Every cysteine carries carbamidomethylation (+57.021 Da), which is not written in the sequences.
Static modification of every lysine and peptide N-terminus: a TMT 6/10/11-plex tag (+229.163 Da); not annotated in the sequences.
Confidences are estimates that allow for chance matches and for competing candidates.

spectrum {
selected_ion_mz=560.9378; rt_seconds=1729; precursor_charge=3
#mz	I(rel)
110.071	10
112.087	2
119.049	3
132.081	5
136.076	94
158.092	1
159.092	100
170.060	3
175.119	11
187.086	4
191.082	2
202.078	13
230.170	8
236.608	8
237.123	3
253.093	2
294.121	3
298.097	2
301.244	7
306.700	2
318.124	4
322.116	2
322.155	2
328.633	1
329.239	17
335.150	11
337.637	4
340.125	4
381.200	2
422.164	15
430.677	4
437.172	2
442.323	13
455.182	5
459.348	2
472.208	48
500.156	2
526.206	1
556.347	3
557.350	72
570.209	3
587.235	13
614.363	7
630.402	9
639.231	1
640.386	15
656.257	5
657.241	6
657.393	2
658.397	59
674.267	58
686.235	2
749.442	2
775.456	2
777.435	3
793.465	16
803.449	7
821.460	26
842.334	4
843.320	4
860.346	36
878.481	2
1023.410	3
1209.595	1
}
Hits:
- VLDTYWSDHCR - confident
Modifications: only the fixed ones
Calculated monoisotopic mass: 1679.7929 Da
Mass error: -0.8 ppm
Explained intensity: 91%
Bonds covered: 10 of 10
Assigned peaks: 110.07 -> imm(H) | 112.09 -> imm(R-NH3) | 136.08 -> imm(Y) | 158.09 -> y1-NH3 | 159.09 -> imm(W) | 175.12 -> y1 | 230.17 -> tag ion | 236.61 -> y3 2+ | 253.09 -> int(DH) | 294.12 -> y4 2+ | 298.10 -> int(HC) | 301.24 -> a1 | 318.12 -> y2-NH3 | 322.12 -> int(SDH-H2O) | 328.63 -> y5-H2O 2+ | 329.24 -> b1 | 335.15 -> y2 | 337.64 -> y5 2+ | 340.13 -> int(SDH) | 422.16 -> y6-NH3 2+ | 430.68 -> y6 2+ | 442.32 -> b2 | 455.18 -> y3-NH3 | 472.21 -> y3 | 500.16 -> int(SDHC) | 526.21 -> int(WSDH) | 557.35 -> b3 | 570.21 -> y4-NH3 | 587.24 -> y4 | 630.40 -> a4 | 640.39 -> b4-H2O | 656.26 -> y5-H2O | 657.24 -> y5-NH3 | 658.40 -> b4 | 674.27 -> y5 | 793.47 -> a5 | 803.45 -> b5-H2O | 821.46 -> b5 | 842.33 -> y6-H2O | 843.32 -> y6-NH3 | 860.35 -> y6 | 1023.41 -> y7 | 1209.60 -> b8

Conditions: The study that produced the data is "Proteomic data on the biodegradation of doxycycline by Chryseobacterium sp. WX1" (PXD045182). Sample organism: Chryseobacterium sp. P567. The sample: strain: WX1; material: cells; time: 24 h; medium: doxycycline degradation medium. Protease: trypsin. MS2 spectra: HCD, acquired on Orbitrap Exploris 480.